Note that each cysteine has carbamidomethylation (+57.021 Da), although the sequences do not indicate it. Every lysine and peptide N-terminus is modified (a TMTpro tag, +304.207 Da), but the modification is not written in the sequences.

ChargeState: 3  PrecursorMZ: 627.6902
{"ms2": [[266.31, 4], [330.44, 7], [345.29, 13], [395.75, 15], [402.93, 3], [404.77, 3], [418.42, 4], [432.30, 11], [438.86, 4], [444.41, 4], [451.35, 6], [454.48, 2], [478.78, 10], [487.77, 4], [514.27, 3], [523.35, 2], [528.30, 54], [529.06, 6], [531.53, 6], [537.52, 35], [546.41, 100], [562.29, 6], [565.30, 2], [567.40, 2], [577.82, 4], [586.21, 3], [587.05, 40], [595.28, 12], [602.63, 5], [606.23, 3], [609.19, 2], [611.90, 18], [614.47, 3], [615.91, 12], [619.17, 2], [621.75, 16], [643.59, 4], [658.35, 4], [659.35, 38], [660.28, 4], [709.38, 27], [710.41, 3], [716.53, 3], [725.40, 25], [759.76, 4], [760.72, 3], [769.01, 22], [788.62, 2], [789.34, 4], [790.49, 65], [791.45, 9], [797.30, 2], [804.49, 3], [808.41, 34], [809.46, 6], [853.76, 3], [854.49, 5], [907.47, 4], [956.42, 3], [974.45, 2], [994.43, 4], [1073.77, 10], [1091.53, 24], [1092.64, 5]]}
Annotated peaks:
y3+ 345.29
y4+ 432.30
y5+ 595.28
y6+ 709.38
y7+ 808.41
y7++ 404.77
y8+ 907.47
y8++ 454.48
y9+ 994.43
y10+ 1091.53
y10++ 546.41
y11++ 611.90
b1+ 418.42
b2+ 531.53
b3+ 659.35
b4+ 790.49
b6+ 974.45
b7+ 1073.77
b7++ 537.52
b8++ 587.05
b10++ 725.40
b11++ 769.01
b7-H2O++ 528.30
y7-H2O++ or b4++ 395.75
prec-H2O+++ 621.75
b3+ 13C 660.28
y6+ 13C 710.41
b4+ 13C 791.45
y7+ 13C 809.46
y10+ 13C 1092.64
Peptide call: LLQMPSVVNYSGLR
Estimated confidence: high
Modifications: only the fixed ones; Chemical formula: C78[13C]7H142N20[15N]2O23S; Precursor mass error: -1.4 ppm; Matched intensity: 82%; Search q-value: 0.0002; From protein: Inverted formin-2 (INF2, Q27J81); Precursor neutral mass: 1880.049 Da; Order taken from the database: G12-R14

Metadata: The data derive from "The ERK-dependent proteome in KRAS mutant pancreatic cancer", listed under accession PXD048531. This sample is of Homo sapiens origin. Conditions of this sample: material: cultured cells; health: pancreatic ductal adenocarcinoma (KRAS mutant); extract: total peptides (global proteome); multiplexed conditions: SCH772984 1 uM vs vehicle (DMSO), 1 h and 24 h; fraction: 8. Proteins were subjected to digestion with trypsin. MS2 spectra: CID, acquired on Orbitrap Fusion Lumos. Expect fragment mass errors of up to 0.5 m/z.